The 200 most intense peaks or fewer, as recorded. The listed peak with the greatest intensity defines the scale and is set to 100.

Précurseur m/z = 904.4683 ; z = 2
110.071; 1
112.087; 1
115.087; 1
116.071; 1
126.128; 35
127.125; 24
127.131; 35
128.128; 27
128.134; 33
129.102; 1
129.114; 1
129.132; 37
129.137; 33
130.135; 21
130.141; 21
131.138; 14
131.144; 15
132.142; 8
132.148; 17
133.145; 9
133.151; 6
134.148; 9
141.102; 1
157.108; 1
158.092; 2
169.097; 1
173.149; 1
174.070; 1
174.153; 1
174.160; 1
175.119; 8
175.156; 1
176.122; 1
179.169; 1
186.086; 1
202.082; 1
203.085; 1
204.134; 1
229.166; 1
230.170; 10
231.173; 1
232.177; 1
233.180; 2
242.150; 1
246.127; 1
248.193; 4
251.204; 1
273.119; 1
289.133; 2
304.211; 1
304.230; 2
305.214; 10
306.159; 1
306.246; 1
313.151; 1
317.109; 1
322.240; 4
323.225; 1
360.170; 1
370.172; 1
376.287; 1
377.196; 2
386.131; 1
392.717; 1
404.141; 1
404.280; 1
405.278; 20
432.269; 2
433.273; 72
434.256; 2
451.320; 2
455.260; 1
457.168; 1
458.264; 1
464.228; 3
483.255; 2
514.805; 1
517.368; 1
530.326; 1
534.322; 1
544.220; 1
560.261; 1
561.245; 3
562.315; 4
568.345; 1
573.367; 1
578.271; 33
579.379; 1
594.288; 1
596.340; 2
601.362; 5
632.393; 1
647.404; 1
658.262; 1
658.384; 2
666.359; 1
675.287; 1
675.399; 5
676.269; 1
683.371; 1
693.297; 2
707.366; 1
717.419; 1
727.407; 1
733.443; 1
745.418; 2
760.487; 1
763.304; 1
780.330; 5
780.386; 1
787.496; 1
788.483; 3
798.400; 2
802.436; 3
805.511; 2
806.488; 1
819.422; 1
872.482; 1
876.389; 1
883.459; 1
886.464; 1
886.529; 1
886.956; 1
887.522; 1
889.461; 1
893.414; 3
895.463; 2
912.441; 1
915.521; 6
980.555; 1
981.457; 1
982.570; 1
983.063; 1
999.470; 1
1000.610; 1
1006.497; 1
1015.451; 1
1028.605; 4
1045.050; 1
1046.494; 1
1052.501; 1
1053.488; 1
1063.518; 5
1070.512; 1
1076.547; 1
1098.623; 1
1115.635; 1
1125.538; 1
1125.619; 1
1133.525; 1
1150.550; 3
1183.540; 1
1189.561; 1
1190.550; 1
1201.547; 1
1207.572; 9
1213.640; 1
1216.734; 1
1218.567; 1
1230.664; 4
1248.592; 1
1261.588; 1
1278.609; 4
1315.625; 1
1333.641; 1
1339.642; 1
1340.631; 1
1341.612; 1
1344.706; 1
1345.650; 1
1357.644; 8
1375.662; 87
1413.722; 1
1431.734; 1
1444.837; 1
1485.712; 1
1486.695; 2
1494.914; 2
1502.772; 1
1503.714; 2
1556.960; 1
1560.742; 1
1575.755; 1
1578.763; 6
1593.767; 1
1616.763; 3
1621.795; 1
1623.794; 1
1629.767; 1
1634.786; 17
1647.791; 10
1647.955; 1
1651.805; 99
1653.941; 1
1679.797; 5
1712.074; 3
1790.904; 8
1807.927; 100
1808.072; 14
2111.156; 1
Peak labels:
175.119 → y1 +R
306.159 → y2 +M
377.196 → y3 +A
464.228 → y4 +S
578.271 → y5 +N
693.297 → y6 +N[Deamidated]
780.330 → y7 +S
893.414 → y8 +I
1006.497 → y9 +L
1063.518 → y10 +G
1150.550 → y11 +S
1207.572 → y12 +G
1278.609 → y13 +A
1375.662 → y14 +P
433.273 → b1 +[TMTpro]-Q
530.326 → b2 +P
601.362 → b3 +A
658.384 → b4 +G
745.418 → b5 +S
802.436 → b6 +G
915.521 → b7 +L
1028.605 → b8 +I
1115.635 → b9 +S
1230.664 → b10 +N[Deamidated]
1344.706 → b11 +N
1431.734 → b12 +S
1502.772 → b13 +A
157.108 → y1-18
158.092 → y1-17
289.133 → y2-17
360.170 → y3-17
560.261 → y5-18
561.245 → y5-17
675.287 → y6-18
676.269 → y6-17
763.304 → y7-17
876.389 → y8-17
1046.494 → y10-17
1133.525 → y11-17
1189.561 → y12-18
1190.550 → y12-17
1261.588 → y13-17
1357.644 → y14-18
727.407 → b5-18
1213.640 → b10-17
1413.722 → b12-18
405.278 → a1
573.367 → a3
717.419 → a5
887.522 → a7
1000.610 → a8
895.463 → precursor-18(2+)
1807.927 → precursor
141.102 → internal-PA-28
169.097 → internal-PA
202.082 → internal-NS
203.085 → internal-AM
273.119 → internal-NSA
313.151 → internal-PAGS
317.109 → internal-SN[Deamidated]N
370.172 → internal-PAGSG
404.141 → internal-SN[Deamidated]NS
483.255 → internal-PAGSGL
112.087 → Imm-R-17
129.114 → Imm-R
305.214 → cleaved tag
126.128 → reporter
127.125 → reporter
127.131 → reporter
128.128 → reporter
128.134 → reporter
129.132 → reporter
129.137 → reporter
130.135 → reporter
130.141 → reporter
131.138 → reporter
131.144 → reporter
132.142 → reporter
132.148 → reporter
133.145 → reporter
133.151 → reporter
134.148 → reporter
176.122 → y1 iso1
Interpretation: [TMTpro]-QPAGSGLISN[Deamidated]NSAMR (prob. 99%)
Modified residues: a TMTpro tag on the N-terminus and deamidation on N10 | Elemental formula: C68[13C]7H127N21[15N]2O26S | Theoretical neutral mass: 1806.9219 Da | Bonds covered: 14 of 14 | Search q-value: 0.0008 | Organism: Python bivittatus | Neutral mass: 1806.922 Da | Order taken from the database: none

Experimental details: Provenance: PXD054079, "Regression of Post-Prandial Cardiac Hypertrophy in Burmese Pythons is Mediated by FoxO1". The material is from Python bivittatus. Recorded for this sample: material: heart ventricle tissue; mixed: pooled feeding timepoints (TMT multiplex). Protein digestion was performed with trypsin. Instrument | Q Exactive HF-X. Fragment m/z values are singly charged equivalents where a charge could be assigned, and as recorded otherwise.